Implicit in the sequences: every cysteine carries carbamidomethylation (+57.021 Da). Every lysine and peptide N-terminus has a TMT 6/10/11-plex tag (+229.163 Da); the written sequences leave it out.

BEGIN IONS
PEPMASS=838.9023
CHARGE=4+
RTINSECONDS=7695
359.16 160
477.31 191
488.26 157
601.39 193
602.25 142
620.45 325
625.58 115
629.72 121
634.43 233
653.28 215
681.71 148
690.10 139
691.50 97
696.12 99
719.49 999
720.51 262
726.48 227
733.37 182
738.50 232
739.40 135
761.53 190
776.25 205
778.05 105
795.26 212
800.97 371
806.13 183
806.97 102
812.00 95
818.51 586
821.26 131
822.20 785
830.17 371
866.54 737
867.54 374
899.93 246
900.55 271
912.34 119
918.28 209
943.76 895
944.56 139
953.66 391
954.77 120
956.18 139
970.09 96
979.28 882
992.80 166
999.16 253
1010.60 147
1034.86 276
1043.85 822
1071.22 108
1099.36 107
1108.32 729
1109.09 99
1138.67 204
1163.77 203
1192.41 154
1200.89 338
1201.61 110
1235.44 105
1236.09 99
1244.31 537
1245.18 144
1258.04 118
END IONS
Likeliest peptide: LYNVFSGQEEASYNCHNSAITHLEPSR
Certainty: 99%
Next best: none found
PTMs: only the fixed ones; Error: +0.6 ppm; Backbone bonds with an ion: 16 of 26; Protein: DDB1- and CUL4-associated factor 1 (DCAF1, Q9Y4B6); Organism: Homo sapiens; Observed mass: 3351.580 Da
Explained peaks: 359.16 [y(3)] | 488.26 [y(4)] | 601.39 [y(5)] | 620.45 [b(3)] | 691.50 [a(4)] | 719.49 [b(4)] | 720.51 [b(4) 13C] | 738.50 [y(6)] | 739.40 [y(6) 13C] | 761.53 [y(13) 2+] | 800.97 [y(21) 3+] | 818.51 [y(14) 2+] | 830.17 [y(22) 3+] | 866.54 [b(5)] | 867.54 [b(5) 13C] | 899.93 [y(15) 2+] | 943.76 [y(16) 2+] | 953.66 [b(6)] | 954.77 [b(6) 13C] | 979.28 [y(17) 2+] | 1010.60 [b(7)] | 1043.85 [y(18) 2+] | 1108.32 [y(19) 2+] | 1138.67 [b(8)] | 1200.89 [y(21) 2+] | 1244.31 [y(22) 2+]

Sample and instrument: Species of origin: Homo sapiens. Recorded for this sample: run type: fraction series; strain: Jurkat; material: cells; health: T-cell acute lymphoblastic leukemia cell line; time: 4 hours; tmt channels: vehicle (DMSO) x3, ALV1 1 µM, ALV2 1 µM; fraction: 13. Proteins were cut into peptides with trypsin. Mass spectrometer: Orbitrap Fusion Lumos. Fragmentation method: CID. Fragment tolerance: 0.5 m/z.